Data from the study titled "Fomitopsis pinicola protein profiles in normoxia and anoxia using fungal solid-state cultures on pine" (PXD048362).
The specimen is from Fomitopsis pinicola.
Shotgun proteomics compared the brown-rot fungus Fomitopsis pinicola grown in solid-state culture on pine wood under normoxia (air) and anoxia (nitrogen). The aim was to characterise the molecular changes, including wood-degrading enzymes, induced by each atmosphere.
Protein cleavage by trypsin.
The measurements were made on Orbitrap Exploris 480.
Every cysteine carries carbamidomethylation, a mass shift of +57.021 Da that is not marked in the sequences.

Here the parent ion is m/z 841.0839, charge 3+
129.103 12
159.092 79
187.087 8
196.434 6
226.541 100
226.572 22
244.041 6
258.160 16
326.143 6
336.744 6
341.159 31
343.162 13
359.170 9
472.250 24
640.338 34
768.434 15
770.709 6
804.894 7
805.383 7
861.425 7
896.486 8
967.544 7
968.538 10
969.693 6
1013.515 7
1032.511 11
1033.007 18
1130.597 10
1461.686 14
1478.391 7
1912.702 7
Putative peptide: ATWVGGVELFSDEYAQKPAPNGGK 90%
PTMs: none; Elemental formula: C114H169N29O36; Mass error: +0.5 ppm; Explained intensity: 59%; Bonds covered: 11 of 23; Precursor neutral mass: 2520.230 Da
Interpreted peaks: 159.092 (imm W), 640.338 (y7), 341.159 (b3-H2O), 472.250 (y5), 1033.007 (y20(2+) isotope), 768.434 (y8), 1461.686 (y14), 343.162 (int(GGVE)), 129.103 (y1-H2O), 1032.511 (y20(2+)), 1130.597 (y11), 359.170 (b3), 896.486 (y9), 861.425 (y16(2+)), 804.894 (y15(2+)), 967.544 (y10), 326.143 (int(PNGG))